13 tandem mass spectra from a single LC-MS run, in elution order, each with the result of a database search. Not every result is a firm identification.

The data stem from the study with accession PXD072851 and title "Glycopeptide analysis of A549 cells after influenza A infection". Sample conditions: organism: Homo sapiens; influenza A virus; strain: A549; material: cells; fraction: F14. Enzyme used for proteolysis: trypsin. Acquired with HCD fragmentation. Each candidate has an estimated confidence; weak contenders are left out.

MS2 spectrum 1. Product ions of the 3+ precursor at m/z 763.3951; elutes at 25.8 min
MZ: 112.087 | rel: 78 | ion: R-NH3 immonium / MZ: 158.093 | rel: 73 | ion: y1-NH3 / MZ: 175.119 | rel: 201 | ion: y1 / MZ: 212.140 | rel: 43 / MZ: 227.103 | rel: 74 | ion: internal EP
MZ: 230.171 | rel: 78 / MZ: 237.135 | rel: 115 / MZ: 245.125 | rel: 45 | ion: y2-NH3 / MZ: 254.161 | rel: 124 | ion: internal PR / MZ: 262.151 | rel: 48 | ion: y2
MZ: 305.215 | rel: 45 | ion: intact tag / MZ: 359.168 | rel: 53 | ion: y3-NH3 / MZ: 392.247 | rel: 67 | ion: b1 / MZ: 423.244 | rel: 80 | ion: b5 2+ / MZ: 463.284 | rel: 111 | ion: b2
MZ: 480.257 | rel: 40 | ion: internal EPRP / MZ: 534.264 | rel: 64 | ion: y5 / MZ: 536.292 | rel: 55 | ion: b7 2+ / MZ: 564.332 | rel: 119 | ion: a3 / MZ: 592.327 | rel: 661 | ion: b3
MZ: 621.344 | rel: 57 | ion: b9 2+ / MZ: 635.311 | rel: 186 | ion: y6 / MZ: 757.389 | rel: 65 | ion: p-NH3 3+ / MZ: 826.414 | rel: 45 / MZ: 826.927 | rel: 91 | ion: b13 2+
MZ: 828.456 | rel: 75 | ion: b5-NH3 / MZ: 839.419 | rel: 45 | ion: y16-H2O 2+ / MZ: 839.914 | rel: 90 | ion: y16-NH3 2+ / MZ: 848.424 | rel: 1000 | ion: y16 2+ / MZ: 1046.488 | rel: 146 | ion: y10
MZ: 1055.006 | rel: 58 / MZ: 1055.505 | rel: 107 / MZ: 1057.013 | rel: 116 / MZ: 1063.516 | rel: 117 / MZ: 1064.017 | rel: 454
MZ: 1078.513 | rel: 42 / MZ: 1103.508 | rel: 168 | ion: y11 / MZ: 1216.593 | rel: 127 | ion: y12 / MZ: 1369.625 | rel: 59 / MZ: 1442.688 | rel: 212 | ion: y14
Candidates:
#1 (+304.21)-SAEPRPELGPGQETGTNSR with an M+1 precursor [0.99]
PTMs: a TMTpro tag on the N-terminus
Molecular formula: C88[13C]7H156N28[15N]2O35
Cleavages seen: 11 of 18
Protein's organism: Homo sapiens
Order taken from the database: P4-R5, P6-E7, P10-E13, G15-N17

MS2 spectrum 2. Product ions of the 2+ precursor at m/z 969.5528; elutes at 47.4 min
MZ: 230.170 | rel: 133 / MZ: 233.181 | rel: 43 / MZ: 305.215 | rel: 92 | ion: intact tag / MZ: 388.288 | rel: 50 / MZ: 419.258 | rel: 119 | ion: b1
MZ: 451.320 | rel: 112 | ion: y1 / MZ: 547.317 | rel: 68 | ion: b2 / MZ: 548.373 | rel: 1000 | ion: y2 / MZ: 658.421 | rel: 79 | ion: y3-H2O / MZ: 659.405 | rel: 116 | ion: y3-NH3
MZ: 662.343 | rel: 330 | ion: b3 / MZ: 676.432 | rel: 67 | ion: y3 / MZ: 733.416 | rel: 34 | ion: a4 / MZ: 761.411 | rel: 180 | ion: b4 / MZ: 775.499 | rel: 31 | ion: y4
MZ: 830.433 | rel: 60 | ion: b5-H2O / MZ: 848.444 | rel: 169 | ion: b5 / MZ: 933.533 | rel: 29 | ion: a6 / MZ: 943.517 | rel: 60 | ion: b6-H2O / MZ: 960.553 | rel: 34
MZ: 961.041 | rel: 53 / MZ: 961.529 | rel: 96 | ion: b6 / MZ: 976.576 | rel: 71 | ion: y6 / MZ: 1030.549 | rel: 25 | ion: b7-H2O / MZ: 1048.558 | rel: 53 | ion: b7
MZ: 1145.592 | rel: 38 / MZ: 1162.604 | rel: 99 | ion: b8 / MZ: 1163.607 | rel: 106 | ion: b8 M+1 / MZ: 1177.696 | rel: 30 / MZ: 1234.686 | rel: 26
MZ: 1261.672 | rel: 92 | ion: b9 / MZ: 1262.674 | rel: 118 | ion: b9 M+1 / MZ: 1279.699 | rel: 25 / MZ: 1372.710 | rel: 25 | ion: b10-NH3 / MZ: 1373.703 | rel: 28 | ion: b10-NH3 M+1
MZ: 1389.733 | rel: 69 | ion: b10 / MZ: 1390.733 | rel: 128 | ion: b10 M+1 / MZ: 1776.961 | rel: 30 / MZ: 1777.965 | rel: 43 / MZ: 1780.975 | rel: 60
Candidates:
#1 (+304.21)-NQDVSISNVQPK(+304.21) with an M+1 precursor [0.99]
PTMs: a TMTpro tag on the N-terminus and a TMTpro tag on K12
Molecular formula: C71[13C]14H143N19[15N]4O27
Cleavages seen: 11 of 11
Protein's organism: Homo sapiens
Order taken from the database: none

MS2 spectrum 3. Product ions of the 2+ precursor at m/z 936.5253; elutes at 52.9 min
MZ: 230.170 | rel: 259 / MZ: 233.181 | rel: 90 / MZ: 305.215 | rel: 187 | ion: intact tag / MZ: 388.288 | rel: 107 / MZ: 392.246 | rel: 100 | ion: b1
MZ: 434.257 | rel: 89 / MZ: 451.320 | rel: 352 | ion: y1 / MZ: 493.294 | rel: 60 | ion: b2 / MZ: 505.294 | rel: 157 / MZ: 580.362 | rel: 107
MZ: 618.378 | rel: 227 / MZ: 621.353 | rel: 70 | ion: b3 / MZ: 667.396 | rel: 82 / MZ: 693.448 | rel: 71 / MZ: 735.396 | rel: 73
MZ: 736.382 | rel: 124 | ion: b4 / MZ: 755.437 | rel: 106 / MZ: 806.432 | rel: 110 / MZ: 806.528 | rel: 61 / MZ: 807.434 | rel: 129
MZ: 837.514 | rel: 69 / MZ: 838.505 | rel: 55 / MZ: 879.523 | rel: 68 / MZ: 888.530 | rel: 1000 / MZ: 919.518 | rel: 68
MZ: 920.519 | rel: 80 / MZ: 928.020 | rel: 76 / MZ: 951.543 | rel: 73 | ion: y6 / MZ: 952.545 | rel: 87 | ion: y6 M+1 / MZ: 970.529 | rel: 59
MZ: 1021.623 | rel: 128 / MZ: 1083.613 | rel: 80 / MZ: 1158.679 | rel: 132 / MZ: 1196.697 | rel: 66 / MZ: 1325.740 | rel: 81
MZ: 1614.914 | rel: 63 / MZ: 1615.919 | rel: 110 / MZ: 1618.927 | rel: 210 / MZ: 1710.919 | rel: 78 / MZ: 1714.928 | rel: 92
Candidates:
#1 (+304.21)-STQDAIDGITNK(+304.21) with an M+1 precursor [0.90]
#2 (+304.21)-STQDAIDGITN(+0.98)K(+304.21) [0.10]
PTMs: a TMTpro tag on the N-terminus and a TMTpro tag on K12
Molecular formula: C67[13C]14H137N17[15N]4O28
Cleavages seen: 6 of 11
Protein's organism: Influenza A
Order taken from the database: A5-I6, D7-N11

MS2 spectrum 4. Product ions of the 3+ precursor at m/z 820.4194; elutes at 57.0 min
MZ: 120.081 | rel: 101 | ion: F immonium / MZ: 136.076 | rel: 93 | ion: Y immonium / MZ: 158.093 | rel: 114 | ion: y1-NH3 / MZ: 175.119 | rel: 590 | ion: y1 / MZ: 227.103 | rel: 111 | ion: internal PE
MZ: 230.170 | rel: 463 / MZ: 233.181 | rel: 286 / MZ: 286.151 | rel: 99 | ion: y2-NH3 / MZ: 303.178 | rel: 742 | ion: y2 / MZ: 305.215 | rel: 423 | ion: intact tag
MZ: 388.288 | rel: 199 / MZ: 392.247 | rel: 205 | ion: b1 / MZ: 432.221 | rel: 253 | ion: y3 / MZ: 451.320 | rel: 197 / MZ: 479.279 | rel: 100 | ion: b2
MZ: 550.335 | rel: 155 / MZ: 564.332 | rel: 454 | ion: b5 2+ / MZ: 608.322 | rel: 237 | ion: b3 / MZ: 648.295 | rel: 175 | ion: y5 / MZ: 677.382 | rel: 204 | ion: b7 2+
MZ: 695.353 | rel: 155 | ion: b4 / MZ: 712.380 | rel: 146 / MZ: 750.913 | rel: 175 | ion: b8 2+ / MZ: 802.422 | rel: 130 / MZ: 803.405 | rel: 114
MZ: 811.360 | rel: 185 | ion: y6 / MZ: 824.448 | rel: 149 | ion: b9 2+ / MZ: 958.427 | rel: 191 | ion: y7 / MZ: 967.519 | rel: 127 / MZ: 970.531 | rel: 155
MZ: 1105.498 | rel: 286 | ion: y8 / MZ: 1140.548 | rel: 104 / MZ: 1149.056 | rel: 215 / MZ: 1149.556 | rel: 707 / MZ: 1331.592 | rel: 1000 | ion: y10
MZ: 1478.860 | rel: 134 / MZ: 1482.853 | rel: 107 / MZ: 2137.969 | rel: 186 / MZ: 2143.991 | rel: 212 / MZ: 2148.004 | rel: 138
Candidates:
#1 (+304.21)-SSESK(+304.21)PEFFYSEEQR with an M+1 precursor [0.99]
PTMs: a TMTpro tag on the N-terminus and a TMTpro tag on K5
Molecular formula: C97[13C]14H166N22[15N]4O36
Cleavages seen: 12 of 14
Protein's organism: Homo sapiens
Order taken from the database: P6-E7, S11-E12

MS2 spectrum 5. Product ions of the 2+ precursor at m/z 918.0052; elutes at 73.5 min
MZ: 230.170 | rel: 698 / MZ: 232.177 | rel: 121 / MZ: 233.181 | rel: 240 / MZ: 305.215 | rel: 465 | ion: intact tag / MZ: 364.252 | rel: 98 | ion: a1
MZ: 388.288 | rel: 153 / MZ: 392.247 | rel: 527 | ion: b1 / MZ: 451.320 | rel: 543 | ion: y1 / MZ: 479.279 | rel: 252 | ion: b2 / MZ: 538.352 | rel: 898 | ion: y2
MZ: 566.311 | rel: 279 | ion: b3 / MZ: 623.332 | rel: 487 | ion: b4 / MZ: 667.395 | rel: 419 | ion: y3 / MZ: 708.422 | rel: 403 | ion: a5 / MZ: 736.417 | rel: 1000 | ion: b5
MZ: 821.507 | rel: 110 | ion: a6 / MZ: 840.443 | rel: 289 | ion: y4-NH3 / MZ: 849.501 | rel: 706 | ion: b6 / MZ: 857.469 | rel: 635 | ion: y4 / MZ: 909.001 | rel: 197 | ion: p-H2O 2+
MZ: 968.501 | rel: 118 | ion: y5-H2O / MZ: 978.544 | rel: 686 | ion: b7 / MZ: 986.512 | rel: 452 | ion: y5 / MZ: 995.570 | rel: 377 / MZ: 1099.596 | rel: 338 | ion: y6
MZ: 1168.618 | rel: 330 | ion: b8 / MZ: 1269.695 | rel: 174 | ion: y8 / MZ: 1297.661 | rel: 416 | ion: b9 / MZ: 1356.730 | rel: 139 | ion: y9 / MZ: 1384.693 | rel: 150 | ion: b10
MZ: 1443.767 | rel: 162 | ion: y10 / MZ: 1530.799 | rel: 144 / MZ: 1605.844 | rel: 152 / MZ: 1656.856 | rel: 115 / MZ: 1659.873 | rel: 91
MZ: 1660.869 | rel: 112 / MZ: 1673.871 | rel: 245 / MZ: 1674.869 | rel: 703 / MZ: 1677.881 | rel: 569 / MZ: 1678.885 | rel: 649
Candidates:
#1 (+304.21)-SSSGLLEW(+3.99)ESK(+304.21) [0.90]
PTMs: a TMTpro tag on the N-terminus, oxidation to kynurenine on W8 and a TMTpro tag on K11
Molecular formula: C68[13C]14H133N15[15N]4O27
Cleavages seen: 10 of 10
Protein's organism: Homo sapiens
Order taken from the database: none

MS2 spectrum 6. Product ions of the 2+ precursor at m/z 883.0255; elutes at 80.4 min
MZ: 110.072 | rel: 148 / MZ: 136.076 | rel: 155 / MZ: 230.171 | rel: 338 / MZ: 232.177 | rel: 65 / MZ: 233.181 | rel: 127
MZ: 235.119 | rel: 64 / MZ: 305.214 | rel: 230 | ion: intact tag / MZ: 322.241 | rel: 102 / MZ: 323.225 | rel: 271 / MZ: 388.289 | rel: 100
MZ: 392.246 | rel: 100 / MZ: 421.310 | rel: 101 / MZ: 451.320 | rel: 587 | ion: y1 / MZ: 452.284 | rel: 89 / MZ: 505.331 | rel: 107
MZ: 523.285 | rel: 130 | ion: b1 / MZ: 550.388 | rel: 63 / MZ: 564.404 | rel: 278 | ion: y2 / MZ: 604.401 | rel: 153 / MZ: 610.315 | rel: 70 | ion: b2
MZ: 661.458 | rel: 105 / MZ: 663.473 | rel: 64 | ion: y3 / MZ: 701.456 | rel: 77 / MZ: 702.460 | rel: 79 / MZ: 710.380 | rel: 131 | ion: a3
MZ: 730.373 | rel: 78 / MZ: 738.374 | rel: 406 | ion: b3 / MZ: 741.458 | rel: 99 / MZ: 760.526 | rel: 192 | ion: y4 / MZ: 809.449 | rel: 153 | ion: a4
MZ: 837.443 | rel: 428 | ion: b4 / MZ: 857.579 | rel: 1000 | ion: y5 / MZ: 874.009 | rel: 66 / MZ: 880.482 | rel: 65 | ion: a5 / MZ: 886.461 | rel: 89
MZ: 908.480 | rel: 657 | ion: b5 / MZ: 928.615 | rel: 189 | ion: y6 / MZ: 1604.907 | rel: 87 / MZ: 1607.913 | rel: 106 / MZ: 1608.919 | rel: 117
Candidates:
#1 (+304.21)-W(+31.99)SQVAPPVLK(+304.21) [0.90]
PTMs: a TMTpro tag on the N-terminus, dioxidation on W1 and a TMTpro tag on K10
Molecular formula: C70[13C]14H135N15[15N]4O21
Cleavages seen: 9 of 9
Protein's organism: Homo sapiens
Order taken from the database: none

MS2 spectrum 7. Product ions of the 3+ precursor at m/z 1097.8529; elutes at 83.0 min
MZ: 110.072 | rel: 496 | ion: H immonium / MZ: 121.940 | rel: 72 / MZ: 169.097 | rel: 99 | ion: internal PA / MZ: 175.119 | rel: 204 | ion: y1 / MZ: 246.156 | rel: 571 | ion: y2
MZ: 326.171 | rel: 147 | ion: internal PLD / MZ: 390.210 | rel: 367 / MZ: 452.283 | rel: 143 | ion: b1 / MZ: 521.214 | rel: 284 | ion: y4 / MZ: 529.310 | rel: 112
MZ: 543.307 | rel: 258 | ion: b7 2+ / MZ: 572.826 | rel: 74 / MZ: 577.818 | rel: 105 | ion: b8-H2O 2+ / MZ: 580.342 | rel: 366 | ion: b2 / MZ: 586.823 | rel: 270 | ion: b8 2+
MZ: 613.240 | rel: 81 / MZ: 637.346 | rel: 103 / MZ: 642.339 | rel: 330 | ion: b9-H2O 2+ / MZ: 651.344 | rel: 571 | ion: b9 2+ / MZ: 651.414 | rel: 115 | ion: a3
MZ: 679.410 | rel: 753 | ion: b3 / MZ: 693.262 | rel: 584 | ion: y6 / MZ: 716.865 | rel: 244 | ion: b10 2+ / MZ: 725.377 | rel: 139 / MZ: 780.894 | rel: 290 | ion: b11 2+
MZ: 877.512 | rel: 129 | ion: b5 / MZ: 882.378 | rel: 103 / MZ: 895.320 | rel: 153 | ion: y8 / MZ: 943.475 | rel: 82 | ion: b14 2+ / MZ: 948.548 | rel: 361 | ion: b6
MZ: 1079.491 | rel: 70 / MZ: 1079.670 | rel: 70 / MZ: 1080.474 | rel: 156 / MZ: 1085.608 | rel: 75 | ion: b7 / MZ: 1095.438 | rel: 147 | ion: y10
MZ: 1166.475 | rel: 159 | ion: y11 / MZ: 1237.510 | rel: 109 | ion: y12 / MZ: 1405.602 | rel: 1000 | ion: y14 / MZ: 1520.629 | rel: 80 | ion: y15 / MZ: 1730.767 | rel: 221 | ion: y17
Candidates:
#1 (+304.21)-FQVPTAHSEMQPLDPAAASISDGDC(+57.02)DAR with an M+1 precursor [0.99]
PTMs: a TMTpro tag on the N-terminus and carbamidomethylation on C25
Molecular formula: C132[13C]7H217N37[15N]2O49S2
Cleavages seen: 20 of 27
Protein's organism: Homo sapiens
Order taken from the database: P4-T5, P12-L13, P15-A16, S19-I20, S21-D22, G23-D24, C25-D26

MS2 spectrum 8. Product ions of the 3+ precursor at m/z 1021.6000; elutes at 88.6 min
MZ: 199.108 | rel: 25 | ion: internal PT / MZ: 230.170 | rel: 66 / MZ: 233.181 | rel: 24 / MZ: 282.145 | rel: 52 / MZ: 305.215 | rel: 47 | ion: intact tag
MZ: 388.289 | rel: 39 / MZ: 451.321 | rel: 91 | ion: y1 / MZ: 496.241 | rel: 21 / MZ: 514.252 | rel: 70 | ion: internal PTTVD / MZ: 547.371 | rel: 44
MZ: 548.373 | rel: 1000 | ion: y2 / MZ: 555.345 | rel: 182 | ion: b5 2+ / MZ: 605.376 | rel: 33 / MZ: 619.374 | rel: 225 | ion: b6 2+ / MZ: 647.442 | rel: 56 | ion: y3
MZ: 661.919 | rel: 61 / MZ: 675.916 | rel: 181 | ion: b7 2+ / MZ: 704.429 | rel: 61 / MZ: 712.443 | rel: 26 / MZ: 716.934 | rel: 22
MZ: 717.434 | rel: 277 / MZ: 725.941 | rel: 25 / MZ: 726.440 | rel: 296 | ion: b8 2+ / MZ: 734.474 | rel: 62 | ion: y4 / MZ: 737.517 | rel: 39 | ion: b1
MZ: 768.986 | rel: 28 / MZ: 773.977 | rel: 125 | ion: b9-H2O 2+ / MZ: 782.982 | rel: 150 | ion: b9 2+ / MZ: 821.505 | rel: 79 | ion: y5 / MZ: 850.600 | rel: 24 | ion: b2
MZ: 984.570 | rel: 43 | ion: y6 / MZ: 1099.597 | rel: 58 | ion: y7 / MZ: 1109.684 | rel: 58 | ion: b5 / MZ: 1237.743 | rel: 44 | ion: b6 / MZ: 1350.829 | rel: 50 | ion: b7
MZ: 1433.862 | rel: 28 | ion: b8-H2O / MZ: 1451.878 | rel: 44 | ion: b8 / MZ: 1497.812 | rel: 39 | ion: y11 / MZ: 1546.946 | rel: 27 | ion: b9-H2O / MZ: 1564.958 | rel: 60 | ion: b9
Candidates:
#1 (+304.21)-K(+304.21)LSGDQITLPTTVDYSSVPK(+304.21) with an M+1 precursor [0.90]
PTMs: a TMTpro tag on the N-terminus, a TMTpro tag on K1 and a TMTpro tag on K20
Molecular formula: C119[13C]21H232N26[15N]6O42
Cleavages seen: 14 of 19
Protein's organism: Homo sapiens
Order taken from the database: S3-D5, P10-V13

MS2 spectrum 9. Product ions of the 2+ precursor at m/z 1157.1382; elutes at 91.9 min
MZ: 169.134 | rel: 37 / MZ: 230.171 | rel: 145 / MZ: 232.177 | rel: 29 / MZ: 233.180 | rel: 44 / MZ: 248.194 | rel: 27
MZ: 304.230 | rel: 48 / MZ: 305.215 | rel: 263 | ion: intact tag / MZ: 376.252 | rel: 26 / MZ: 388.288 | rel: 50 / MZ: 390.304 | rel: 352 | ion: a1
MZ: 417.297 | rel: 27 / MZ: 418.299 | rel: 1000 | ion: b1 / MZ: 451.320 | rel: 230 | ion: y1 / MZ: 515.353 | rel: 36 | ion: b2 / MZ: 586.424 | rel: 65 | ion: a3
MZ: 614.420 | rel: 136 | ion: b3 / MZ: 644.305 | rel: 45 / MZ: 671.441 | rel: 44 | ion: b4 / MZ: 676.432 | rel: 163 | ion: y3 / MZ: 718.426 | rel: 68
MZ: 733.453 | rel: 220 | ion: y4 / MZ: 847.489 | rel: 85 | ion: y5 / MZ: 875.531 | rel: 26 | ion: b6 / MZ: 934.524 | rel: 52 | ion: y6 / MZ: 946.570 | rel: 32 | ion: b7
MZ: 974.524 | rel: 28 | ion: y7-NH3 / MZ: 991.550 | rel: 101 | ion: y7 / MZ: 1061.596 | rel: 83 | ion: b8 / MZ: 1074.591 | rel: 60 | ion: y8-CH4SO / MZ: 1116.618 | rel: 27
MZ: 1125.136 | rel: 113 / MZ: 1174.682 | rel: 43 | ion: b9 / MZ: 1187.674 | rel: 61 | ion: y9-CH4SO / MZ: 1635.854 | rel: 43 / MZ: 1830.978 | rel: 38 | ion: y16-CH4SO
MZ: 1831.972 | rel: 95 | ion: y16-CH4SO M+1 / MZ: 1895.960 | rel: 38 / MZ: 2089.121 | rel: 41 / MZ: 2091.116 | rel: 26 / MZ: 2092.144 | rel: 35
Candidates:
#1 (+304.21)-LPVGGFADLM(+15.99)GSNGPQK(+304.21) with an M+1 precursor [0.99]
PTMs: a TMTpro tag on the N-terminus, oxidation on M10 and a TMTpro tag on K17
Molecular formula: C90[13C]14H168N22[15N]4O30S
Cleavages seen: 14 of 16
Protein's organism: Homo sapiens
Order taken from the database: G5-F6, P15-Q16

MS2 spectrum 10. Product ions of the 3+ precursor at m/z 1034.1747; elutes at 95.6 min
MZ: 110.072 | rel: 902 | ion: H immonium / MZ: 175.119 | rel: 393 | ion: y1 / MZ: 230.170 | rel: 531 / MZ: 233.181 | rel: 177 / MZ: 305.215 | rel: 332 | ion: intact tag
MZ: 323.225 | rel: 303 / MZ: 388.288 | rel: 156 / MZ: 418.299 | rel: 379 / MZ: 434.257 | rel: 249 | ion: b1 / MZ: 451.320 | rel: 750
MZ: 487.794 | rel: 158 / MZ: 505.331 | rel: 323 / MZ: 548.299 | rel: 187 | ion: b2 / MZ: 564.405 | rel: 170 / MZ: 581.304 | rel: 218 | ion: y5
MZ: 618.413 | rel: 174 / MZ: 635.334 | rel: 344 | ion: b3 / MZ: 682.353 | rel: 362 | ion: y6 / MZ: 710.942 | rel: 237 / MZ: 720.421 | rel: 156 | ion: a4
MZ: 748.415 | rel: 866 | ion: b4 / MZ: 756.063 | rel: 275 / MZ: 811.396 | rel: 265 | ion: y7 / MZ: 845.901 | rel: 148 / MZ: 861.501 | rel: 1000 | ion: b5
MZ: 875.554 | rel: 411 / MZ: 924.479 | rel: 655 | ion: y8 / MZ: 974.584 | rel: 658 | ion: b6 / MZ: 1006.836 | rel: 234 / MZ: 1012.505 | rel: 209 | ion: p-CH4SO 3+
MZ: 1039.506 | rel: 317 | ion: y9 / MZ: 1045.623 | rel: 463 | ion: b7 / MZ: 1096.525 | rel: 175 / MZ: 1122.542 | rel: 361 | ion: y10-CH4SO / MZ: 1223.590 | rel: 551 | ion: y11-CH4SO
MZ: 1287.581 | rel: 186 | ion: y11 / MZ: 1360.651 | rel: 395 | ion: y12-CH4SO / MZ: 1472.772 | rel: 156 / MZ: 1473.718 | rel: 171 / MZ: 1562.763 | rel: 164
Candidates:
#1 (+304.21)-ENSLILAGGDC(+57.02)QLHTM(+15.99)DLETGTFTR with an M+1 precursor [0.98]
PTMs: a TMTpro tag on the N-terminus, carbamidomethylation on C11 and oxidation on M16
Molecular formula: C124[13C]7H212N34[15N]2O46S2
Cleavages seen: 14 of 24
Protein's organism: Homo sapiens
Order taken from the database: G8-H14, T15-M16, G21-T24

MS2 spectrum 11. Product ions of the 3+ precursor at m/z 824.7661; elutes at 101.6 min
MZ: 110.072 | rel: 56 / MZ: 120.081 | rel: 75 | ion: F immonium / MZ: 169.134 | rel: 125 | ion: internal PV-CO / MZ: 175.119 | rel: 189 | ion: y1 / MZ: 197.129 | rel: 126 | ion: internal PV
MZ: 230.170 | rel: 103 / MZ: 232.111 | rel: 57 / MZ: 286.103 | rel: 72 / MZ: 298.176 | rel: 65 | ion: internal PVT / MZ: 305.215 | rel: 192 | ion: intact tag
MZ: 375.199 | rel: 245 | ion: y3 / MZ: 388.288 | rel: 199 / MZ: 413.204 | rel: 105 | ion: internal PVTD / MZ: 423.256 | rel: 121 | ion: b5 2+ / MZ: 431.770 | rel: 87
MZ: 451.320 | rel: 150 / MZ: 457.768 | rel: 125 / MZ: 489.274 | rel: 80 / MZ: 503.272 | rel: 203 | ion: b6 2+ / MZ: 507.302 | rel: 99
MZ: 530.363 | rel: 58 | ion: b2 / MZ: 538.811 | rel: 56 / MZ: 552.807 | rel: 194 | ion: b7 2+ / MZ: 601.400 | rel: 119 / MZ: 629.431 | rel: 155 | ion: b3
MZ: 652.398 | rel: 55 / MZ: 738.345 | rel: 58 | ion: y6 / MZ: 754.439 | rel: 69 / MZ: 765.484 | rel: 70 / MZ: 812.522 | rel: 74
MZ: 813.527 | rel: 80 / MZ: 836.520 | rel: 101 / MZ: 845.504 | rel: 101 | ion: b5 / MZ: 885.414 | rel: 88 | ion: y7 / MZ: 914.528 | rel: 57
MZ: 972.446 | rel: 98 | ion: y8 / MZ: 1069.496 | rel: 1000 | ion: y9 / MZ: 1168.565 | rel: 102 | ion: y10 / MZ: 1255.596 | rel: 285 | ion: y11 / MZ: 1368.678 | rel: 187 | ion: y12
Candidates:
#1 (+304.21)-KPVTDC(+57.02)VISVPSFFTDAER [0.50]
#2 K(+304.21)PVTDC(+57.02)VISVPSFFTDAER [0.50]
Protein's organism: Homo sapiens

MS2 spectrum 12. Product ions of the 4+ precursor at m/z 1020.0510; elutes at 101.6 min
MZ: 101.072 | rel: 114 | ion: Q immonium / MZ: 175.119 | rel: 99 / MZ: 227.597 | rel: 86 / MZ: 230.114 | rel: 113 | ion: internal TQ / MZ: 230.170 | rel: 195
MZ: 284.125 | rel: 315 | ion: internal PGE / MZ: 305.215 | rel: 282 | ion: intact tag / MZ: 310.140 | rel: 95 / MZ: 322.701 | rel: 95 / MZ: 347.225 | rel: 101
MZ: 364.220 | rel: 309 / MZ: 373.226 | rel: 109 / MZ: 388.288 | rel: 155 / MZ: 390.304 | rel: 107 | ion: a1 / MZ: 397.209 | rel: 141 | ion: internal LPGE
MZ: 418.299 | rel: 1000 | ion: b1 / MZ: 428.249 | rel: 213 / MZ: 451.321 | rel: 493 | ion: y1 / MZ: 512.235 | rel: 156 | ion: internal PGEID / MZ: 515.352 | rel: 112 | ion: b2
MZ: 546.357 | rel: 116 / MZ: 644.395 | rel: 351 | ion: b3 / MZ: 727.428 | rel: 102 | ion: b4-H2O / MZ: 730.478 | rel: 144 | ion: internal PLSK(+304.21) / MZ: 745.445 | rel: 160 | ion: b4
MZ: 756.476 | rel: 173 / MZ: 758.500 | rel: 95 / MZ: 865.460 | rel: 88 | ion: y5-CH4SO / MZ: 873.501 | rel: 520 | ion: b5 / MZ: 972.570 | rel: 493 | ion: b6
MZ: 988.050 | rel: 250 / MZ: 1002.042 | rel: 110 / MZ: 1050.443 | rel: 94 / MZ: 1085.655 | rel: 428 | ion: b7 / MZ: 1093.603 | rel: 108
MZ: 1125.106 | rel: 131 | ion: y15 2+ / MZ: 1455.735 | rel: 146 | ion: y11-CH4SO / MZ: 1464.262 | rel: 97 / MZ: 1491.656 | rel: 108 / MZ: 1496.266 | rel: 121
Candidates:
#1 (+304.21)-LPETQVLPGEIDETPLSK(+304.21)PGHDLASM(+15.99)EDK(+304.21) with an M+2 precursor [0.85]
PTMs: a TMTpro tag on the N-terminus, a TMTpro tag on K18, oxidation on M26 and a TMTpro tag on K29
Molecular formula: C160[13C]21H295N37[15N]6O59S
Cleavages seen: 9 of 28
Protein's organism: Homo sapiens
Order taken from the database: P8-T14, P15-D28

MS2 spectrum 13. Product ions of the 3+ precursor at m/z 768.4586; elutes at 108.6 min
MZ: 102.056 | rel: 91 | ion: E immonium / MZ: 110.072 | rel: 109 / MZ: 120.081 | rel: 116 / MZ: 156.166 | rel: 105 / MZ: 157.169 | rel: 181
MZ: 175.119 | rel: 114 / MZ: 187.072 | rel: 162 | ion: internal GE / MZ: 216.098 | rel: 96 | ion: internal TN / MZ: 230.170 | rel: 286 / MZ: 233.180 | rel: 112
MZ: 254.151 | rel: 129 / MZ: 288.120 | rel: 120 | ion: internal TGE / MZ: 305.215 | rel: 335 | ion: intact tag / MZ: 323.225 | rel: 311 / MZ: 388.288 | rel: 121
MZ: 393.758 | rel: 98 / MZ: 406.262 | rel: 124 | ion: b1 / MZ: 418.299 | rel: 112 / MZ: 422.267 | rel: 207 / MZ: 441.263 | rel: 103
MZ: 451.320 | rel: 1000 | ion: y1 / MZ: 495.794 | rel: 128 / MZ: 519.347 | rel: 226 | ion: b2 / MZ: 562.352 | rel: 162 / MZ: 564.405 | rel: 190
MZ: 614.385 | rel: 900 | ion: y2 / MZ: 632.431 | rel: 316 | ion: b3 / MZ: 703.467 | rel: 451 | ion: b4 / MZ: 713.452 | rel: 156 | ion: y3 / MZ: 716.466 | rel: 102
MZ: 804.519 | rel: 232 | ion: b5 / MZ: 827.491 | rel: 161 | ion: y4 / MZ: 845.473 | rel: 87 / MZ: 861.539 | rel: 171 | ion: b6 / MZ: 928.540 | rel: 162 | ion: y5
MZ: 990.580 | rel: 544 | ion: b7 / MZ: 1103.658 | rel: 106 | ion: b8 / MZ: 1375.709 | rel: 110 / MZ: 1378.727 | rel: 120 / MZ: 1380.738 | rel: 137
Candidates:
#1 (+304.21)-TILATGELGTLTNVYK(+304.21) with an M+1 precursor [0.99]
PTMs: a TMTpro tag on the N-terminus and a TMTpro tag on K16
Molecular formula: C92[13C]14H178N20[15N]4O31
Cleavages seen: 13 of 15
Protein's organism: Homo sapiens
Order taken from the database: G9-L11